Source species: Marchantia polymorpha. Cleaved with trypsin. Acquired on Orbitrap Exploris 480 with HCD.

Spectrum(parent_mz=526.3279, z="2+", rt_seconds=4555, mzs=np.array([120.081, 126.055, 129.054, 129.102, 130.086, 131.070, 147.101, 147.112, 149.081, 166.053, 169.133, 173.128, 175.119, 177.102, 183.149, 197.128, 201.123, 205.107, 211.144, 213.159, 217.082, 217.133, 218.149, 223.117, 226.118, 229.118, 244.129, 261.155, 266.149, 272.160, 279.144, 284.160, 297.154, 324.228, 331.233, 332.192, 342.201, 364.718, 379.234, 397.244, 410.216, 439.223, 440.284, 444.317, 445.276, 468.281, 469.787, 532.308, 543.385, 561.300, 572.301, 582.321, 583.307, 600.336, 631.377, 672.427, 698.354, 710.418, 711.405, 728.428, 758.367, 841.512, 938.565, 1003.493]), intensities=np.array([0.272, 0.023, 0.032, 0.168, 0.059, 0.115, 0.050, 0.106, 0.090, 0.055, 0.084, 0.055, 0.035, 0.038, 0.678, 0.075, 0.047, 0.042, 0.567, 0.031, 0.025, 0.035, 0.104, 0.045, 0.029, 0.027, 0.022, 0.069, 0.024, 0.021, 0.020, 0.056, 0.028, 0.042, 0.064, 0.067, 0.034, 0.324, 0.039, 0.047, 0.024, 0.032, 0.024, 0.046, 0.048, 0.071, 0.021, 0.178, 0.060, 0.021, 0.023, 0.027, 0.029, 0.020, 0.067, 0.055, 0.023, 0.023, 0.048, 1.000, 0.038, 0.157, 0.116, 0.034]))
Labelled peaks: {"y1": 147.112, "y2": 261.155, "y3": 332.192, "y4": 445.276, "y5": 532.308, "y6": 631.377, "y7": 728.428, "y7(2+)": 364.718, "y8": 841.512, "y9": 938.565, "y9(2+)": 469.787, "b2": 211.144, "b3": 324.228, "y1-18": 129.102, "y1-17": 130.086, "y2-17": 244.129, "y7-18": 710.418, "y7-17": 711.405, "a2": 183.149, "int(PV-28)": 169.133, "int(SL-28)": 173.128, "int(PV)": 197.128, "int(SL)": 201.123, "int(PVS-18)": 266.149, "int(SLA)": 272.160, "int(PVS)": 284.160, "int(LPVS)": 397.244, "int(PVSLA)": 468.281, "int(PVSLAN)": 582.321}
Proposed sequence: IPLPVSLANK
Probability correct: 99%
Modified residues: none; Chemical formula: C49H86N12O13; Monoisotopic mass: 1050.6437 Da; Precursor mass error: -2.4 ppm; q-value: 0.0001; Residues the ladder does not order: none
Probable second peptide in the scan: KKAEDEGFEVLIAK (3+), giving y2 218.149, y3 331.233, y4 444.317, y5 543.385, b5 572.301, y6 672.427, b7 758.367